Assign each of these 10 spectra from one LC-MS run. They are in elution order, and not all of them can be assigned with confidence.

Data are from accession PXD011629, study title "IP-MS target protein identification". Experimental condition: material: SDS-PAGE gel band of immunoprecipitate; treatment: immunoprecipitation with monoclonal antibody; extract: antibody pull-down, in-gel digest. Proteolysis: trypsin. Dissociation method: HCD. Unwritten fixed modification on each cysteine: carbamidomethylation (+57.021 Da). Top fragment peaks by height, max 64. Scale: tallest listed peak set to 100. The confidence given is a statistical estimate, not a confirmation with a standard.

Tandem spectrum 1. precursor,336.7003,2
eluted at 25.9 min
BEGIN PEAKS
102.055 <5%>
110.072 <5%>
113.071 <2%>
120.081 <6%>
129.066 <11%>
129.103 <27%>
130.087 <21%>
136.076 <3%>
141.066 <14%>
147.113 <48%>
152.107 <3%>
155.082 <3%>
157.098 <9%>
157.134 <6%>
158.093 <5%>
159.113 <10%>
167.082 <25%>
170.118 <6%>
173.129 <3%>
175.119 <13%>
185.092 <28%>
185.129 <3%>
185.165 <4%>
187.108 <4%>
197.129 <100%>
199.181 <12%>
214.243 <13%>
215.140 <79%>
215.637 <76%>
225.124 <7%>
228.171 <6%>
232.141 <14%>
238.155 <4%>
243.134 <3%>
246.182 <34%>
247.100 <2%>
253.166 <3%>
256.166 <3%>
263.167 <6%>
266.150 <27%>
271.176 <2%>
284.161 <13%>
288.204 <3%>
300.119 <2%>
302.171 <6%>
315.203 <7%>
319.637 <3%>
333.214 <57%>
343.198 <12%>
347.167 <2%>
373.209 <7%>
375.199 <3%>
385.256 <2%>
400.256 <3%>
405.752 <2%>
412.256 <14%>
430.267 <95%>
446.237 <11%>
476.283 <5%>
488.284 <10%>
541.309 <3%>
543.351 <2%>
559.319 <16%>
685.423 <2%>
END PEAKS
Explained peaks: no assignments
Rank 1: unknown
Observed mass: 671.386 Da

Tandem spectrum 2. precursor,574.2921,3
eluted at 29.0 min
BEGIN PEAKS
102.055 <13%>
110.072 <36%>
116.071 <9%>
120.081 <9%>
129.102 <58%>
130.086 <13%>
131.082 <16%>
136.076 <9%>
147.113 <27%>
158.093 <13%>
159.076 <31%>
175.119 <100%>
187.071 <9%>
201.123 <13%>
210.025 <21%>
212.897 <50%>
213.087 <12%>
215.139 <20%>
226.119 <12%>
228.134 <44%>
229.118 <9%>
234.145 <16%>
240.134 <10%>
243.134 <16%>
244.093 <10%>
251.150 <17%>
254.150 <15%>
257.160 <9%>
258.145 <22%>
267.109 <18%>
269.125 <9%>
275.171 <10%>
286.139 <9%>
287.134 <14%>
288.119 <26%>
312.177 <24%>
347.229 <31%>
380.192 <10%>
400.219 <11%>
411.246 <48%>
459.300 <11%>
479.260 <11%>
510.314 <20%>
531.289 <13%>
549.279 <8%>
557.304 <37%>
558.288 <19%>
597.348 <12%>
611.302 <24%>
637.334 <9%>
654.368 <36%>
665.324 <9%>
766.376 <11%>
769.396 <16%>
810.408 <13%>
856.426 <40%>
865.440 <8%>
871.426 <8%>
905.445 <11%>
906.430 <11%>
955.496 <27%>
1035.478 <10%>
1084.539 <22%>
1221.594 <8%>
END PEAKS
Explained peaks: no assignments
Rank 1: unknown
Observed mass: 1719.854 Da

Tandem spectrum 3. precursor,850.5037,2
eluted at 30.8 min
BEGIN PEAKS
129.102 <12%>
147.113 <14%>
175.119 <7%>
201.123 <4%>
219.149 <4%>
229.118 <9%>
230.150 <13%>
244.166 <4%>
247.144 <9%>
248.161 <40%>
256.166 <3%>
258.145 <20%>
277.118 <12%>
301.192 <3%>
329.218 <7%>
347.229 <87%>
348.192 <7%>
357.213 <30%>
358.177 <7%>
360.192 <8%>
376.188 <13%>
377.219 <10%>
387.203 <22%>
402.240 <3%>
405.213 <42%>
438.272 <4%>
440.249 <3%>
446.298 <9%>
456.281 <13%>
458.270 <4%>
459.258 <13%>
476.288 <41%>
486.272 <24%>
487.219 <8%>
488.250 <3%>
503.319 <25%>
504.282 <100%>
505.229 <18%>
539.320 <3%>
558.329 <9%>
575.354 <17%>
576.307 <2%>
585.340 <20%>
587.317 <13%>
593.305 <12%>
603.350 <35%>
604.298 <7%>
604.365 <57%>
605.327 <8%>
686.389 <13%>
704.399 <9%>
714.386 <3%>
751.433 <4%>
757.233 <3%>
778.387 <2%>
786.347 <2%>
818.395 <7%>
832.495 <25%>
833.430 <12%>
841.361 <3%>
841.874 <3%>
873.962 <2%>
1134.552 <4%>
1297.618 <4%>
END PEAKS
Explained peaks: no assignments
Rank 1: no peptide assigned
Observed mass: 1698.993 Da

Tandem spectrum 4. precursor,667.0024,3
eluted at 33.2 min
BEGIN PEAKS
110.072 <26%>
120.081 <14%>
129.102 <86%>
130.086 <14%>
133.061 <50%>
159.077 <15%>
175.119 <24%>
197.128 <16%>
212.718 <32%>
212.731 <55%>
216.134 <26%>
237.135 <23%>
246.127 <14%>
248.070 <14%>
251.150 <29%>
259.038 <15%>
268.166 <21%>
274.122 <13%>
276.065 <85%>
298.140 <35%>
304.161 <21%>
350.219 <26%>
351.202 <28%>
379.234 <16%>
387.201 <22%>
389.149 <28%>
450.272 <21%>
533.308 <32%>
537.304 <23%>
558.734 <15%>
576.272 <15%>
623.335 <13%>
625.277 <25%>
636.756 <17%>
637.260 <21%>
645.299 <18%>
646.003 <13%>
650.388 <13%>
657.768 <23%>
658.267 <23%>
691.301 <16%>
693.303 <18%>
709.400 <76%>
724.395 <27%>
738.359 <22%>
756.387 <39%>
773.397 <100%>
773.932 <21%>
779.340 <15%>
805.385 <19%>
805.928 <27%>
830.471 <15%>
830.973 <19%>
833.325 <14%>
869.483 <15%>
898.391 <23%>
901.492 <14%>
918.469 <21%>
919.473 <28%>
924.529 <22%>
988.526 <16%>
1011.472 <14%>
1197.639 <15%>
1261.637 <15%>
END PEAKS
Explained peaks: 773.40: y6+ | 387.20: y6++ | 901.49: y7+ | 988.53: y8+ | 1261.64: y10+ | 756.39: y12++ | 805.93: y13++ | 276.07: b2+ | 389.15: b3+ | 625.28: b5+ | 738.36: b6+ | 898.39: b7+ | 1011.47: b8+ | 129.10: y1-H2O+ | 130.09: y1-NH3+ | 709.40: y6-CH4SO+ | 924.53: y8-CH4SO+ | 1197.64: y10-CH4SO+ | 724.40: y12-CH4SO++ | 773.93: y13-CH4SO++ | 248.07: a2+ | 350.22: internal-IVH | 110.07: H immonium
Rank 1: DCIVHLCISKPERPM[+15.9949]K (0.99)
PTMs: oxidation on M15 | Molecular formula: C84H143N25O25S3 | Explained intensity: 46% | Protein match: cAMP-dependent protein kinase type I-beta regulatory subunit (PRKAR1B, P31321) | Location: 33-48 | Observed mass: 1997.985 Da

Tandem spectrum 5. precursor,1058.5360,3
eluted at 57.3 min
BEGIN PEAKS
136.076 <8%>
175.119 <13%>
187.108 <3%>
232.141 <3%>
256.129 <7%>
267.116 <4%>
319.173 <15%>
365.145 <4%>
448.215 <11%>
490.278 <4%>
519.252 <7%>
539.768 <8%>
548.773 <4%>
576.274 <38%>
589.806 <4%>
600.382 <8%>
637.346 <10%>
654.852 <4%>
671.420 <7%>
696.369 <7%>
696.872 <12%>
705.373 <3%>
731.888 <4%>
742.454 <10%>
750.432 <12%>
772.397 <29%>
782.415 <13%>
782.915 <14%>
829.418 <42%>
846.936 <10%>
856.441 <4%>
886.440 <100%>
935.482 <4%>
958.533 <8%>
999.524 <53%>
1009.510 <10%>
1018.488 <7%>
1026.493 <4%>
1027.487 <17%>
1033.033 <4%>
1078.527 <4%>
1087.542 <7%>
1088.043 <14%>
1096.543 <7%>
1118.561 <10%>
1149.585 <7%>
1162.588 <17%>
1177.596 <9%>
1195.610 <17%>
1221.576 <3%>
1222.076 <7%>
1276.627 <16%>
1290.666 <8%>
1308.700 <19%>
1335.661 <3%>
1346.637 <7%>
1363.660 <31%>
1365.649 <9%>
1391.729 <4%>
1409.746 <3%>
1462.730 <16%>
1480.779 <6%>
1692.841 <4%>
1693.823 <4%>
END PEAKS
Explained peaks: no assignments
Rank 1: unassigned
Observed mass: 3172.586 Da

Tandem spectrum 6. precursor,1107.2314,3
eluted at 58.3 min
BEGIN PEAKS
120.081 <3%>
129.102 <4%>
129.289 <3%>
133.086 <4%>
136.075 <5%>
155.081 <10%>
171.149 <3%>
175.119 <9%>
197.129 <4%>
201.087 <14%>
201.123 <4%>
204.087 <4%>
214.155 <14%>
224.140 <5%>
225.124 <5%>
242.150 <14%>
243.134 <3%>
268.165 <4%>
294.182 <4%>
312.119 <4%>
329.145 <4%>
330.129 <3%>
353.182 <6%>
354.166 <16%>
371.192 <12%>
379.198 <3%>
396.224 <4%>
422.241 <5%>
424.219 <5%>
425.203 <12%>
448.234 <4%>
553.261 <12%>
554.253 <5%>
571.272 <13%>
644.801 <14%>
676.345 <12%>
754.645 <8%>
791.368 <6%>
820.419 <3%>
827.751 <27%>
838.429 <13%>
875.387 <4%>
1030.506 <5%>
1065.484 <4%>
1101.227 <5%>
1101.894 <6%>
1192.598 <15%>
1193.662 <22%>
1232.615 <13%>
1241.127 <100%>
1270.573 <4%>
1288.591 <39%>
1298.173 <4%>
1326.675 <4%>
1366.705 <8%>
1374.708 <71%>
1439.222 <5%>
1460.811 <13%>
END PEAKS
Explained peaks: no assignments
Rank 1: unknown
Observed mass: 3318.672 Da

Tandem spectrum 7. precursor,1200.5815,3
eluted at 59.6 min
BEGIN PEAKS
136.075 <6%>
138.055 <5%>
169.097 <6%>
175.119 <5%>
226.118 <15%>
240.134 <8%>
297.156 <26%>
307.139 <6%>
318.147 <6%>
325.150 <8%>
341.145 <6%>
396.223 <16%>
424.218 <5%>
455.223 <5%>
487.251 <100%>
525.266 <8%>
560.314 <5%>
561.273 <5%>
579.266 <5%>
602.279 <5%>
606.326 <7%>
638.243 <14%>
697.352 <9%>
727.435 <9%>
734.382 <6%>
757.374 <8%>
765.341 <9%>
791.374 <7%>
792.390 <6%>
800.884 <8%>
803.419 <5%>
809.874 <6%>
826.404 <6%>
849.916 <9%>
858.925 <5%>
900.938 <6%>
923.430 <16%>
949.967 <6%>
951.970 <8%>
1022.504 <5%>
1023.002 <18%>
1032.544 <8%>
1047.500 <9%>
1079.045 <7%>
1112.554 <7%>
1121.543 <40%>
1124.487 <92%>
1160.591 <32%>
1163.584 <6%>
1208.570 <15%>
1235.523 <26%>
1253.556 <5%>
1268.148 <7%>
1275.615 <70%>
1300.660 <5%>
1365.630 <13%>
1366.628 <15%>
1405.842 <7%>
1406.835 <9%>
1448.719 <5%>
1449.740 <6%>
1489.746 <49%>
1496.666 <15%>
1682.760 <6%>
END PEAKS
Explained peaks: no assignments
Rank 1: unidentified
Observed mass: 3598.723 Da

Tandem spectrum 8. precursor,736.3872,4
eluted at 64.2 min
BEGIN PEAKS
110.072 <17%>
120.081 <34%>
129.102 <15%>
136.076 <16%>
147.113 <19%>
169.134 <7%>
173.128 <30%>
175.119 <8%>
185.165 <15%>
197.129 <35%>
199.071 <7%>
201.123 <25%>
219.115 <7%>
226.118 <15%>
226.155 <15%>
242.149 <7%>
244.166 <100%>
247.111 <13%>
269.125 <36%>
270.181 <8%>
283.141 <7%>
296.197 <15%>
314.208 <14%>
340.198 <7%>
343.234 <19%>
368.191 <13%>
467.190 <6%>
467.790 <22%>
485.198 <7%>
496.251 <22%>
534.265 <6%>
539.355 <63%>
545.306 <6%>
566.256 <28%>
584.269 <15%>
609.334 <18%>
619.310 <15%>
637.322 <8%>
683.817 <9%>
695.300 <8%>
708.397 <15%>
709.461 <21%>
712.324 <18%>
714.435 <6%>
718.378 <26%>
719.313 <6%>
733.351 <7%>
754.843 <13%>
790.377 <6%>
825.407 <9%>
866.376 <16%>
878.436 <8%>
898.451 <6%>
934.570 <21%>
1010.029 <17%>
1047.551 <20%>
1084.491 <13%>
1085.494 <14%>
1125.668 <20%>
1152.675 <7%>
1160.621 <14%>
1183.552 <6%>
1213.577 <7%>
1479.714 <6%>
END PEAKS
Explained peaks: no assignments
Rank 1: no reliable match
Observed mass: 2941.520 Da

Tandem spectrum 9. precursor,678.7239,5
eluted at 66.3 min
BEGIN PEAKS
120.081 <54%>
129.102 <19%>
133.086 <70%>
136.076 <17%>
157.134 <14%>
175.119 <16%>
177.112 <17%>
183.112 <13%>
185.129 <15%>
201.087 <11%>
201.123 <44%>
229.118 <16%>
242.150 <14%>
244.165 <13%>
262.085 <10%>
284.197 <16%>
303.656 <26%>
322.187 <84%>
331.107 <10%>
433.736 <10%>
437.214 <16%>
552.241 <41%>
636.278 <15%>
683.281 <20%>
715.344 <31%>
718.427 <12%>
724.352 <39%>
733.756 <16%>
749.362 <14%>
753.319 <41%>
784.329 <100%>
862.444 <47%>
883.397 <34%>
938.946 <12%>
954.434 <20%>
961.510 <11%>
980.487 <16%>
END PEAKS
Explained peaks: 175.12: y1+ | 322.19: y2+ | 437.21: y3+ | 552.24: y4+ | 683.28: y5+ | 784.33: y6+ | 883.40: y7+ | 954.43: y8+ | 129.10: b2++ | 724.35: b12++ | 715.34: b12-H2O++ | 157.13: internal-LA-CO | 183.11: internal-SL-H2O | 185.13: internal-LA | 201.09: internal-AE | 201.12: internal-SL | 229.12: internal-DL | 262.09: internal-M[+15.9949]N | 284.20: internal-LAV | 120.08: F immonium
Rank 1: KKM[+15.9949]DLIDLEDETIDAEVM[+15.9949]NSLAVTMDDFR (0.90)
PTMs: oxidation on M3 and oxidation on M18 | Molecular formula: C142H233N35O54S3 | Explained intensity: 63% | Observed mass: 3388.583 Da

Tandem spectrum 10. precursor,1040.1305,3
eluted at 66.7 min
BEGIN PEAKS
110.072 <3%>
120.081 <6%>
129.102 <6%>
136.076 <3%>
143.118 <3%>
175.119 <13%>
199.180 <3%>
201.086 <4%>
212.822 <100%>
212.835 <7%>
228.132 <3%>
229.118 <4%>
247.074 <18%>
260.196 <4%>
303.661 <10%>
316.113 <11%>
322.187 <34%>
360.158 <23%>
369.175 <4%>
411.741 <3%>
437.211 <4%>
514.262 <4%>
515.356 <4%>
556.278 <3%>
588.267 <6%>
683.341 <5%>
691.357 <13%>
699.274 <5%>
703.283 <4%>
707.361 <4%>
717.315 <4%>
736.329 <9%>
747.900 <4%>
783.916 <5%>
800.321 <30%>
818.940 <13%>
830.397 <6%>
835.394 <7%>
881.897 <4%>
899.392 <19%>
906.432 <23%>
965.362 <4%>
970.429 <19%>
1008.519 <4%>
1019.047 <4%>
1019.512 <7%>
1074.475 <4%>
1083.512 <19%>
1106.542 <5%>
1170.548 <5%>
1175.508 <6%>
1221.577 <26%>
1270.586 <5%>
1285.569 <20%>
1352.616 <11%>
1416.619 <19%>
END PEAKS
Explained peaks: no assignments
Rank 1: no peptide assigned
Observed mass: 3117.370 Da